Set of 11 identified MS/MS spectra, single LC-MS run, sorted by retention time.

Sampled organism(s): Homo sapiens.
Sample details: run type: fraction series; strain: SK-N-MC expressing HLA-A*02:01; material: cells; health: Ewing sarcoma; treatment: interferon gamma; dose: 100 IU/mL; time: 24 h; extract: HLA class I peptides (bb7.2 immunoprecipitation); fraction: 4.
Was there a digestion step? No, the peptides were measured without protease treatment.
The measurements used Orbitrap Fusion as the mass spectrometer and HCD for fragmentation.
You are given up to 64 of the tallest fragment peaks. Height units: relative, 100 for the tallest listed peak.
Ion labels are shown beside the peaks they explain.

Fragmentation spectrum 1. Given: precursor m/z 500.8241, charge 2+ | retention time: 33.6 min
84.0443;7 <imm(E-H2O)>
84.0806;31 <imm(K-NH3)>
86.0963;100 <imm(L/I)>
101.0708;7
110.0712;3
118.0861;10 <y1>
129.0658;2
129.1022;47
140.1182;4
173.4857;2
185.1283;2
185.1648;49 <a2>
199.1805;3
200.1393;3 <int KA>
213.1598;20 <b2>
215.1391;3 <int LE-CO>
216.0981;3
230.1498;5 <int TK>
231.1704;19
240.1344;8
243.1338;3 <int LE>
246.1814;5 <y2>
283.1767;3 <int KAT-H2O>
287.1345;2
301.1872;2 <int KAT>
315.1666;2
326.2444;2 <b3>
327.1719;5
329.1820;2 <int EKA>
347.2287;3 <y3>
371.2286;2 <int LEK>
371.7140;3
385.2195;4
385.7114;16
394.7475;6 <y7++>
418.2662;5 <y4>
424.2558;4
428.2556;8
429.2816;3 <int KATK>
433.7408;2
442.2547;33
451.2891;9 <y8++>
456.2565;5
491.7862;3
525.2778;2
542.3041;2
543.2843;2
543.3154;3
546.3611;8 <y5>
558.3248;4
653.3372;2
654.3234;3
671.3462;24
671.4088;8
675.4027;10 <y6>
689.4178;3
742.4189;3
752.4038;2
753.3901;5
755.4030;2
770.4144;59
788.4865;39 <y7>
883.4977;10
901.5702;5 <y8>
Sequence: VILEKATKV, probability 0.99
PTMs: none; Chemical formula: C46H85N11O13; Matched intensity: 51%; Organism: Homo sapiens
Probably mixed in: KQQASQVLV, 2+, precursor 500.79. Ions: 231.1704 = y2, 385.2195 = b3, 456.2565 = b4, 543.2843 = b5, 671.3462 = b6, 770.4144 = b7, 883.4977 = b8

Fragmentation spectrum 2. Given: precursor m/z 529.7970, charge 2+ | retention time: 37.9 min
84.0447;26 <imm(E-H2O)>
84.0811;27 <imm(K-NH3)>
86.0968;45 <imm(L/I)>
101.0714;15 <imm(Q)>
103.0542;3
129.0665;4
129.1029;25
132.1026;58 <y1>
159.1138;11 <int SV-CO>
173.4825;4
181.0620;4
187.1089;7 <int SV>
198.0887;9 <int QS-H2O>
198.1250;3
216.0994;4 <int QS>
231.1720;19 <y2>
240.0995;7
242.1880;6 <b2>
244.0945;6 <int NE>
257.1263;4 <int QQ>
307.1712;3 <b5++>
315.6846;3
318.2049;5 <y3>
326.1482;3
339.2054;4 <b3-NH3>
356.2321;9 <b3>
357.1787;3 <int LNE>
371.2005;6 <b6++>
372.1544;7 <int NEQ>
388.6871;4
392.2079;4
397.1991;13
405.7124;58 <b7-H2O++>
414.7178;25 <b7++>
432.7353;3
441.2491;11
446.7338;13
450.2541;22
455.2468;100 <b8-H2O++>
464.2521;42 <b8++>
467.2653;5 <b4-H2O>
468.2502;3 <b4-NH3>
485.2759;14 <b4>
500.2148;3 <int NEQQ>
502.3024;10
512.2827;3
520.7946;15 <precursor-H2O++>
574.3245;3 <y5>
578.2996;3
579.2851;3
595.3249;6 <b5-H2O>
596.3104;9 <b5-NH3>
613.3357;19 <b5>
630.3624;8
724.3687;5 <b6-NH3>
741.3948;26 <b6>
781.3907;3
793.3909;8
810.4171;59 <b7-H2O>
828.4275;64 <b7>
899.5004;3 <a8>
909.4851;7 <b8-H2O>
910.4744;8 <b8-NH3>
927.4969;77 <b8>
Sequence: KLNEQQSVL, probability 0.99
PTMs: none; Chemical formula: C45H79N13O16; Matched intensity: 83%; Organism: Homo sapiens

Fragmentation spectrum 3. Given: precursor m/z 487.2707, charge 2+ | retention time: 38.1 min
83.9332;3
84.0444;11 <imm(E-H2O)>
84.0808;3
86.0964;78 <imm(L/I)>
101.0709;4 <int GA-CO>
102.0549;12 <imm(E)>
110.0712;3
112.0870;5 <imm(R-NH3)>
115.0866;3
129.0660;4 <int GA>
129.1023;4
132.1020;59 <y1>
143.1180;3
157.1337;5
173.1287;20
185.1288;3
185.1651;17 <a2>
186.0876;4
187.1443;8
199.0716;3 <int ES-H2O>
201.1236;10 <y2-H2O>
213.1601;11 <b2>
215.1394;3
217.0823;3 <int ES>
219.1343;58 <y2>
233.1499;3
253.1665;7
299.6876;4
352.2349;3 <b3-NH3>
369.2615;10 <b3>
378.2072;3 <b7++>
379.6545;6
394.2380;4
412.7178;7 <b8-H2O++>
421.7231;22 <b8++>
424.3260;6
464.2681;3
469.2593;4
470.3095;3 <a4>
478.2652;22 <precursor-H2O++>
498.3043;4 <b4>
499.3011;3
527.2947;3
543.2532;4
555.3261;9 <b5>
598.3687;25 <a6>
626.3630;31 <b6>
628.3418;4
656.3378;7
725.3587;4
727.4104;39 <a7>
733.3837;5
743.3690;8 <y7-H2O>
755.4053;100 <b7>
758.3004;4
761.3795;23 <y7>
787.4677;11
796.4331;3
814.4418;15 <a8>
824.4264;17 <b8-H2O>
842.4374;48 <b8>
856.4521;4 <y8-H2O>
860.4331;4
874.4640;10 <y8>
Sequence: VLREGAESL, probability 0.99
PTMs: none; Chemical formula: C41H72N12O15; Matched intensity: 82%; Organism: Homo sapiens

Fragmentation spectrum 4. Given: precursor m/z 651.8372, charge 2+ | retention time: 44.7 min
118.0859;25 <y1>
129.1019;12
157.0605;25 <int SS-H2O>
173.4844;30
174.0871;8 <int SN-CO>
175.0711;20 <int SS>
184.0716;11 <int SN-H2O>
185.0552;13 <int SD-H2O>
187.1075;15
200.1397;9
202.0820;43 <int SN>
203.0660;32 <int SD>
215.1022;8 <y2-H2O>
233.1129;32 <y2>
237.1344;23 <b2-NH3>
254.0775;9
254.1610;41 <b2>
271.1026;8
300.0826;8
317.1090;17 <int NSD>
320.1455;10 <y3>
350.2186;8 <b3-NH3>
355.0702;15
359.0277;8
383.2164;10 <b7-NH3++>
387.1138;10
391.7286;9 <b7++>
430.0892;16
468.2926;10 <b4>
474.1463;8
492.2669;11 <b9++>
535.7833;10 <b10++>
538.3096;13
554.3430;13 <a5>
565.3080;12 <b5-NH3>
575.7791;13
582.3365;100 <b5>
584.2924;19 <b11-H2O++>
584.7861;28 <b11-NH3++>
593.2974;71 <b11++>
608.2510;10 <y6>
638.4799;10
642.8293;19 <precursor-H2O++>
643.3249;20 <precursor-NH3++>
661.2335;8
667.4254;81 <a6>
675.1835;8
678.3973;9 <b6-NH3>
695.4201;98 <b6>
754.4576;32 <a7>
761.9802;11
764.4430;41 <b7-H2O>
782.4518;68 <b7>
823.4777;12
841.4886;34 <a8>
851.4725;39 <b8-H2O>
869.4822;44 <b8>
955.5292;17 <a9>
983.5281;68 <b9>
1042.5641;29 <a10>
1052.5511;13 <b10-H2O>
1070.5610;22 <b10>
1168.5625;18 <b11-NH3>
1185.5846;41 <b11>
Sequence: PRLTNLSSNSDV, probability 0.99
PTMs: none; Chemical formula: C53H91N17O21; Matched intensity: 85%; Organism: Homo sapiens

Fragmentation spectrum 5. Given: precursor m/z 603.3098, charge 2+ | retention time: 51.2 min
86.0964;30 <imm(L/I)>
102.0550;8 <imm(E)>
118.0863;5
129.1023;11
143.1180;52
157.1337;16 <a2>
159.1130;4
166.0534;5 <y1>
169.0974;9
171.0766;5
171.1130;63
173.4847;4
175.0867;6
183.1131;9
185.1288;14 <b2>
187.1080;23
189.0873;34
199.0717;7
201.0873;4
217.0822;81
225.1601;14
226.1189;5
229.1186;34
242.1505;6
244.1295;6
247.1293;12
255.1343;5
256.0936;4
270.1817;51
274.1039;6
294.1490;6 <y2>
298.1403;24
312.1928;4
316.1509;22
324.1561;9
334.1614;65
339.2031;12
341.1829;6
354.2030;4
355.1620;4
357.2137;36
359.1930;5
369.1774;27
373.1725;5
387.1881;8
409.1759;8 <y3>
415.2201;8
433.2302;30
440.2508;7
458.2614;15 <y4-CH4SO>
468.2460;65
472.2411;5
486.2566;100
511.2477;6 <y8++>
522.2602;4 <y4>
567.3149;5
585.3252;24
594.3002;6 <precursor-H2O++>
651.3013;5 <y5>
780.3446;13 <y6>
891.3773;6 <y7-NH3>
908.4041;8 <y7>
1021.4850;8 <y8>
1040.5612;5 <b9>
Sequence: ALLQEEIDKM[Oxidation], probability 0.90
PTMs: oxidation on M10; Chemical formula: C51H88N12O19S; Matched intensity: 15%; Organism: Homo sapiens

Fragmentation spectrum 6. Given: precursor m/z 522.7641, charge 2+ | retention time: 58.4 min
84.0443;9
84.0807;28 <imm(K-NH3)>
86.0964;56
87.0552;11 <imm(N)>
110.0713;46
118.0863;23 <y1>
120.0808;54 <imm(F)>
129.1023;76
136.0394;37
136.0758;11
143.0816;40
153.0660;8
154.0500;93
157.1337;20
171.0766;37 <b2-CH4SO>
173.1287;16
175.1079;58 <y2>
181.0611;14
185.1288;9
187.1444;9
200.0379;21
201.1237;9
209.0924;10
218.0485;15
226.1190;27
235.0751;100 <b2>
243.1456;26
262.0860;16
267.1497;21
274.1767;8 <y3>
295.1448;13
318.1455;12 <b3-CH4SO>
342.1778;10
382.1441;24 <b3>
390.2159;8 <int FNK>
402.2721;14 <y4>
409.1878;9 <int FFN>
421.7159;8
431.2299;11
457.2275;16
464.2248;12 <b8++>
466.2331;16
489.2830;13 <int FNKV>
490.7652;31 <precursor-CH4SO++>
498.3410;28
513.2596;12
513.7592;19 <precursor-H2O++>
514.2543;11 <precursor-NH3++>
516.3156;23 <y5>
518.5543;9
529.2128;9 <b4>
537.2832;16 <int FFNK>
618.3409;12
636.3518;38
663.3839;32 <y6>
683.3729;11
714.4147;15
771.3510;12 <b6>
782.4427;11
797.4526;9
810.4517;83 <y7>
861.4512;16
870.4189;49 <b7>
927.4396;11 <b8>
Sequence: SM[Oxidation]FFNKVGV, probability 0.99
PTMs: oxidation on M2; Chemical formula: C48H73N11O13S; Matched intensity: 46%; Organism: Homo sapiens

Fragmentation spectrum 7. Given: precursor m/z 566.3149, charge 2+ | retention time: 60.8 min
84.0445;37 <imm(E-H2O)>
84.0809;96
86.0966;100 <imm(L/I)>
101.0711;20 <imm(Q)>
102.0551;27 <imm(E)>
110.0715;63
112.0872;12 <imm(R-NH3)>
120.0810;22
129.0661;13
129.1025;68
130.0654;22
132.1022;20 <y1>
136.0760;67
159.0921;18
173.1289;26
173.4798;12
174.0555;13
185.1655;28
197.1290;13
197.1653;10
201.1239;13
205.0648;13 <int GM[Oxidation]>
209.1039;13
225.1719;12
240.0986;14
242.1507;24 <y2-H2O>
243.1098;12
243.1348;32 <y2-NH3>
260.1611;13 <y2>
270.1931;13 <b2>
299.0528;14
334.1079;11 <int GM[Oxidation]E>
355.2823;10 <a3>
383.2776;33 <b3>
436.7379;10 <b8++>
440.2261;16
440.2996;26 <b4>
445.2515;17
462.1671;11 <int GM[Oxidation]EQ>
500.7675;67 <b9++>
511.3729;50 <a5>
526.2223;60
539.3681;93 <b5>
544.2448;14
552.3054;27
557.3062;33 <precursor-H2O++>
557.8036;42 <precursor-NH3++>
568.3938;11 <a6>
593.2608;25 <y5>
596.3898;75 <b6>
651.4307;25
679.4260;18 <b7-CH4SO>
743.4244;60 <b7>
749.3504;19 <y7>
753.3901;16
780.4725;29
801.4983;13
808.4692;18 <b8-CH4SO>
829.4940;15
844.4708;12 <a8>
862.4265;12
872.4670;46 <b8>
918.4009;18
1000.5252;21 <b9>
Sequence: RLLGVGM[Oxidation]EQL, probability 0.99
PTMs: oxidation on M7; Chemical formula: C48H86N14O15S; Matched intensity: 55%; Organism: Homo sapiens

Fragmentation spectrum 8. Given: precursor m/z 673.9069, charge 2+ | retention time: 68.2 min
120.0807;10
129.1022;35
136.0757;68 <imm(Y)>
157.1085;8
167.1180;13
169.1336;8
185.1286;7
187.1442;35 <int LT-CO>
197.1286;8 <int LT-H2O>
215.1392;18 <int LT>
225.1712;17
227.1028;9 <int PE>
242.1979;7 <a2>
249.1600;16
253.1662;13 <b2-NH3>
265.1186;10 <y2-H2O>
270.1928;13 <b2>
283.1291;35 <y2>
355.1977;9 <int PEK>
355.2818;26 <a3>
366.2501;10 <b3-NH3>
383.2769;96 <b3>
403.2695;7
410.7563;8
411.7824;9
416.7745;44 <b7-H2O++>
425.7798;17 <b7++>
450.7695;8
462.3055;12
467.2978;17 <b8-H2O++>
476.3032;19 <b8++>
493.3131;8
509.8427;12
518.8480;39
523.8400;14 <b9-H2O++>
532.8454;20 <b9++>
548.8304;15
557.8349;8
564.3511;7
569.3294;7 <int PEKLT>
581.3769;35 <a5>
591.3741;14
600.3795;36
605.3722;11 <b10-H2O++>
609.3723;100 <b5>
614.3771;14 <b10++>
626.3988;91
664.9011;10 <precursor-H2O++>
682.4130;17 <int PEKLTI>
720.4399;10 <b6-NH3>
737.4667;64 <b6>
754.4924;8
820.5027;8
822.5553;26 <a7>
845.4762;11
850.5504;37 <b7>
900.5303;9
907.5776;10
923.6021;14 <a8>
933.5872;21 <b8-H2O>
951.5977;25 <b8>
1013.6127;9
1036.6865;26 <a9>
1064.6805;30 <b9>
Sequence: RLLPEKLTIYT, probability 0.99
PTMs: none; Chemical formula: C63H107N15O17; Matched intensity: 68%; Organism: Homo sapiens

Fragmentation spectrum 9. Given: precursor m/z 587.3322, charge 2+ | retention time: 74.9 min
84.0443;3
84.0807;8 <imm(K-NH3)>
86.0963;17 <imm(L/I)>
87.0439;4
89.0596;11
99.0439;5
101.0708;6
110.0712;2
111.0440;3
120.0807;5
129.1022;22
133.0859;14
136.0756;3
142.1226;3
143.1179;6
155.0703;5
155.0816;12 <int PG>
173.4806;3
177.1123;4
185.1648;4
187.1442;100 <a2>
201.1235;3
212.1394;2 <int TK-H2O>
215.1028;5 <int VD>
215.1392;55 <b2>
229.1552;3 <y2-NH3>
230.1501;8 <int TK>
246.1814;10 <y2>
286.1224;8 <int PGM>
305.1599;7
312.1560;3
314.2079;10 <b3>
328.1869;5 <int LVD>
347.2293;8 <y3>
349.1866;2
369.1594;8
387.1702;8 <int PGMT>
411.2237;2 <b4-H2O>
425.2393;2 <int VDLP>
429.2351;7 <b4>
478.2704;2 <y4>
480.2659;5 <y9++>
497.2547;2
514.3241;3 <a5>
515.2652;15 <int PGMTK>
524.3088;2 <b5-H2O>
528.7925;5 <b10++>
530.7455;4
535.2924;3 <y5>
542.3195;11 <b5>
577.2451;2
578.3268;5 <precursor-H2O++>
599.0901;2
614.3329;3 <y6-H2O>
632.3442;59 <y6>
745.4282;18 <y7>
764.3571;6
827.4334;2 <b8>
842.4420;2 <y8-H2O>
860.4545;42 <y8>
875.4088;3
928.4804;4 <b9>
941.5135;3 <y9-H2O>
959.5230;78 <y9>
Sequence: TLVDLPGMTKV, probability 0.99
PTMs: none; Chemical formula: C52H92N12O16S; Matched intensity: 79%

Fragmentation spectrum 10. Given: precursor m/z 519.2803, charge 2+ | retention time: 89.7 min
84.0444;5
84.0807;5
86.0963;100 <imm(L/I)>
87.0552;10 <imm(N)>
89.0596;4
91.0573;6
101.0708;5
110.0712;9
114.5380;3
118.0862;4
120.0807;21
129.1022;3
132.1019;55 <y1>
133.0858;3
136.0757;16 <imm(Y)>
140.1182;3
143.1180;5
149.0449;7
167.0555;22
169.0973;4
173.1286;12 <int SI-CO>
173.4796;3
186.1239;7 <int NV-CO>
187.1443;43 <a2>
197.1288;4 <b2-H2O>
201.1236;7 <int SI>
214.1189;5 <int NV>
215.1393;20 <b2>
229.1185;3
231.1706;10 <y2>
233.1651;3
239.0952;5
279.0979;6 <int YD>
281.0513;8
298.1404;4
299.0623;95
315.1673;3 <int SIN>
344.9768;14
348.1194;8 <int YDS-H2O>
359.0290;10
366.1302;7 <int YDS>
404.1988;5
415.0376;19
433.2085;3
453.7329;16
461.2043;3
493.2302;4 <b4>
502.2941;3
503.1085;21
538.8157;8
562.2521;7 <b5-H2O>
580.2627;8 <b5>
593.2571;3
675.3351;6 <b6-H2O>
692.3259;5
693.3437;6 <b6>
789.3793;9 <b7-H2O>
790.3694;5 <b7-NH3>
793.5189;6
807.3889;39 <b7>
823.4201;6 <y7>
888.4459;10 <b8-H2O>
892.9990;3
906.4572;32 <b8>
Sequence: TLYDSINVI, probability 0.99
PTMs: none; Chemical formula: C47H76N10O16; Matched intensity: 56%; Organism: Homo sapiens

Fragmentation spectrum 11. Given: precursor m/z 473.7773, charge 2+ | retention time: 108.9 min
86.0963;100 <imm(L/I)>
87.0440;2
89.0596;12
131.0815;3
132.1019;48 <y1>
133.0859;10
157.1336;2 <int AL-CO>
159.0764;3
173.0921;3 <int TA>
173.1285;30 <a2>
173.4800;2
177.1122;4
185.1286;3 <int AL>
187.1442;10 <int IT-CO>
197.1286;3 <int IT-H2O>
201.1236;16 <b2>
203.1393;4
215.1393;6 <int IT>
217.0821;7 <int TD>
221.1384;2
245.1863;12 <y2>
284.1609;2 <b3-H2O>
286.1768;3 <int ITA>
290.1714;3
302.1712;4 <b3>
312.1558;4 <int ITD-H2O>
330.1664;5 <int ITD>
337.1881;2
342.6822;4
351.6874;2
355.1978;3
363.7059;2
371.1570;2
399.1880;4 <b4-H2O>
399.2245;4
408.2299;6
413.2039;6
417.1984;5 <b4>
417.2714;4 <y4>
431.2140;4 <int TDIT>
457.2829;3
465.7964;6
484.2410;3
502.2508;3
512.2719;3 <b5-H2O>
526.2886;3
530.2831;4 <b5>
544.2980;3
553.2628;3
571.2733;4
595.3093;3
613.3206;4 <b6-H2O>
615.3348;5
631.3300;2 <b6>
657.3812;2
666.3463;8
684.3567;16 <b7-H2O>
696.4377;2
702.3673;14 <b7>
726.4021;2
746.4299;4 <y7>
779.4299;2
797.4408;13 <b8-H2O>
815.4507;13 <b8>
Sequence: SITDITALL, probability 0.99
PTMs: none; Chemical formula: C42H75N9O15; Matched intensity: 74%; Organism: Homo sapiens